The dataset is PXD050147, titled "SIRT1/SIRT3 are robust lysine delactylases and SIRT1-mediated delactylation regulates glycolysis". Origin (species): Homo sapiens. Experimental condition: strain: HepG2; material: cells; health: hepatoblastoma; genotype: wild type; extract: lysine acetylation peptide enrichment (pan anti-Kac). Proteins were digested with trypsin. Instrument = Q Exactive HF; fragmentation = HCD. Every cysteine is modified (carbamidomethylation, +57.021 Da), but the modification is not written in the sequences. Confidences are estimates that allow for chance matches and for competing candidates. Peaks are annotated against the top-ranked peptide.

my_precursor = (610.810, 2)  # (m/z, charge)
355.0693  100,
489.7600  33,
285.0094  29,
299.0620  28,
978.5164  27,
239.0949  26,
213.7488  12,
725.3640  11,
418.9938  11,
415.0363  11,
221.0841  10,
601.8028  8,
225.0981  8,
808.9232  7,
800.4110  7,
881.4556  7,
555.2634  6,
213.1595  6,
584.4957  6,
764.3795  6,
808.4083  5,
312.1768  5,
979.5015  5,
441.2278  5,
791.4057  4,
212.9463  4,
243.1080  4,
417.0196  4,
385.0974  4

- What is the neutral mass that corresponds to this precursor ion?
  First m/z − 1.00728, then × 2: 1219.605 Da.

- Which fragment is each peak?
    312.1768 y(2) +HR
  555.2634 y(4) +NE
  725.3640 y(5) +K[Acetyl]
  881.4556 y(7) +GV
  978.5164 y(8) +P
  489.7600 y(8)^2
  243.1080 b(2) +QN
  225.0981 b(2)-H2O
  601.8028 prec-H2O^2

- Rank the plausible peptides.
  QNPGVK[Acetyl]NEHR
Estimated confidence: 0.99

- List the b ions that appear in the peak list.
  b2.

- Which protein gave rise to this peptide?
  Protein transport protein Sec16A (SEC16A, O15027), residues 319 to 328.